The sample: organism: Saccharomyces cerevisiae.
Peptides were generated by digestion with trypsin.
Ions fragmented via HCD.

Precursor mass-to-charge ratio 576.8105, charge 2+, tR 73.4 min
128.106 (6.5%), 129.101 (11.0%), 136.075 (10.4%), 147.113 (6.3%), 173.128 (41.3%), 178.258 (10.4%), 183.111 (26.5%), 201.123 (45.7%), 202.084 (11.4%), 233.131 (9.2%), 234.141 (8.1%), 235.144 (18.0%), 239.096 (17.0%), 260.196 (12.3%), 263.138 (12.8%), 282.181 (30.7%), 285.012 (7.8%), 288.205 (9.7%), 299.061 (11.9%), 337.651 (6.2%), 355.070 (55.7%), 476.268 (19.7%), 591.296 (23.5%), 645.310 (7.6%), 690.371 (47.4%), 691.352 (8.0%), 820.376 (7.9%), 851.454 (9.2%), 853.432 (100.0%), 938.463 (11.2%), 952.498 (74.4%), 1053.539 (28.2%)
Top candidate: VTVYVDSELK
Estimated confidence: 99%
Mods: none | Elemental formula: C52H85N11O18 | Theoretical neutral mass: 1151.6074 Da | Precursor mass error: -0.8 ppm | Share of listed intensity explained: 72% | Backbone bonds with an ion: 8 of 9 | Order taken from the database: S7-E8
Matched peaks: 129.101 [y1-H2O], 136.075 [Imm-Y], 147.113 [y1], 173.128 [a2], 183.111 [b2-H2O], 201.123 [b2], 235.144 [internal VY-CO], 260.196 [y2], 263.138 [internal VY], 282.181 [b3-H2O], 476.268 [y4], 591.296 [y5], 690.371 [y6], 853.432 [y7], 952.498 [y8], 1053.539 [y9]